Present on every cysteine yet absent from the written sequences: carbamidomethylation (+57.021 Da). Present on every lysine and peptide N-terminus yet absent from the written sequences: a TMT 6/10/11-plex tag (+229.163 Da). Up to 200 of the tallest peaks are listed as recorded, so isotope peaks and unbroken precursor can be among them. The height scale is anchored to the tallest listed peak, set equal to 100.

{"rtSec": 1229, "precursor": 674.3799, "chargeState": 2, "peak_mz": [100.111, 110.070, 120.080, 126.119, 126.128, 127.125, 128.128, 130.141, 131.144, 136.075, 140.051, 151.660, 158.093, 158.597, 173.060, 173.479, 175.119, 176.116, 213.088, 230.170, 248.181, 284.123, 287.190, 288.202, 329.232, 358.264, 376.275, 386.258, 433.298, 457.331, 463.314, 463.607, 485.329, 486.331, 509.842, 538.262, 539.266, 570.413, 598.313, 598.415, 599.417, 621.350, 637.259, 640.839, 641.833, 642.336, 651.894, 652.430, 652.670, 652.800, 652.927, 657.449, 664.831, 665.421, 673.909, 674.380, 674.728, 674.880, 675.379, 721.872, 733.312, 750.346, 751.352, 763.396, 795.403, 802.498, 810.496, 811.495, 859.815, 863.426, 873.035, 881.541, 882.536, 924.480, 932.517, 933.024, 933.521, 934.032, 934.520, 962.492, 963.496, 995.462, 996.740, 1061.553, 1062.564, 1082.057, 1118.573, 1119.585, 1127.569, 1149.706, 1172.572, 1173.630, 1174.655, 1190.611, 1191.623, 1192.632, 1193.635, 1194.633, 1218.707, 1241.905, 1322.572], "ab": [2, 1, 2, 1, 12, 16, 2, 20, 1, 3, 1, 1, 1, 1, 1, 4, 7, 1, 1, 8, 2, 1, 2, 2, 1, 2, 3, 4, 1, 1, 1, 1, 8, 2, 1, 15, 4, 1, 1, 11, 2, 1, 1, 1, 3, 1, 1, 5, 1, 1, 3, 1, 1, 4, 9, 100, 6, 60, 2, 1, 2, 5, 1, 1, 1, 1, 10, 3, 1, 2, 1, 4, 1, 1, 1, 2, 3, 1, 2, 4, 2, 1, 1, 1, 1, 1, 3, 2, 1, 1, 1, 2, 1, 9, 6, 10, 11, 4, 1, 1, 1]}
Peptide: GVVIPDAYER
Confidence in the match: 99%
Chemical formula: C58[13C]4H99N14[15N]O18
Precursor error: +4.1 ppm
Intensity explained: 71%
Cleavages seen: 7 of 9
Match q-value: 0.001
Protein: glucose-6-phosphate dehydrogenase (NADP(+)) (CHLRE_17g725550v5, A0A2K3CQK6)
Residues: 378-387
Observed mass: 1346.745 Da
Order not fixed by the main ion series: P5-D6, Y8-E9
Annotation: {"126.119": "reporter ion", "126.128": "reporter ion", "127.125": "reporter ion", "128.128": "reporter ion", "130.141": "reporter ion", "131.144": "reporter ion", "136.075": "imm Y", "158.093": "y1-NH3", "175.119": "y1", "213.088": "int. PD", "230.170": "tag ion", "284.123": "int. PDA", "287.190": "b1", "358.264": "a2", "386.258": "b2", "457.331": "a3", "485.329": "b3", "486.331": "b3+i", "538.262": "y4", "539.266": "y4+i", "598.415": "b4", "599.417": "b4+i", "674.380": "precursor^2", "674.880": "precursor^2+i", "675.379": "precursor^2+2i", "733.312": "y6-NH3", "750.346": "y6", "751.352": "y6+i", "810.496": "b6", "811.495": "b6+i", "863.426": "y7", "881.541": "b7", "962.492": "y8", "963.496": "y8+i", "1061.553": "y9", "1062.564": "y9+i", "1173.630": "b9"}

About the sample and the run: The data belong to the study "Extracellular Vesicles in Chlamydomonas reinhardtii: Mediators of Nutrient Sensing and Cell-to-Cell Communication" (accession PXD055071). The sample originates from Chlamydomonas reinhardtii. Conditions of this sample: material: extracellular vesicles from culture medium. Digestion of the proteins employed trypsin. Acquisition details: instrument Orbitrap Fusion, fragmentation HCD.